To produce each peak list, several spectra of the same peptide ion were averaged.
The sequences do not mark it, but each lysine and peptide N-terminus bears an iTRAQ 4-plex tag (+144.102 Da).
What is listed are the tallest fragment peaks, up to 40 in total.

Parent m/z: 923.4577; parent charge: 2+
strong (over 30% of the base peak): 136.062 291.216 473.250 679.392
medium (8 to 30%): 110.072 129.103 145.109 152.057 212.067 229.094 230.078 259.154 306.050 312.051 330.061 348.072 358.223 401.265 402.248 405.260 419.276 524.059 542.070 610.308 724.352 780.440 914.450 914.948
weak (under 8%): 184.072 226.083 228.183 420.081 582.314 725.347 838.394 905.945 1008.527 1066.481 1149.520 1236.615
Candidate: NVDHNNNNTPYQK
Probability correct: 0.99
Modified residues: only the fixed ones | Theoretical neutral mass: 1844.9009 Da | Intensity explained: 56% | Bond coverage: 10 of 12 | Order not shown by the fragments: P10-Y11
Peak identities:
y1+ 291.22
y2+ 419.28
y4+ 679.39
y5+ 780.44
y7+ 1008.53
y9+ 1236.62
b1+ 259.15
b2+ 358.22
b3+ 473.25
b4+ 610.31
b5+ 724.35
b6+ 838.39
b8+ 1066.48
y2-H2O+ 401.27
y2-NH3+ 402.25
b9-H2O+ 1149.52
a4+ 582.31
p-H2O++ 914.45
p-NH3++ 914.95
internal-NN 229.09
immonium H 110.07
intact tag 145.11
b5+ iso1 725.35

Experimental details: The analysed material came from Plasmodium falciparum. Fragmentation was done with HCD.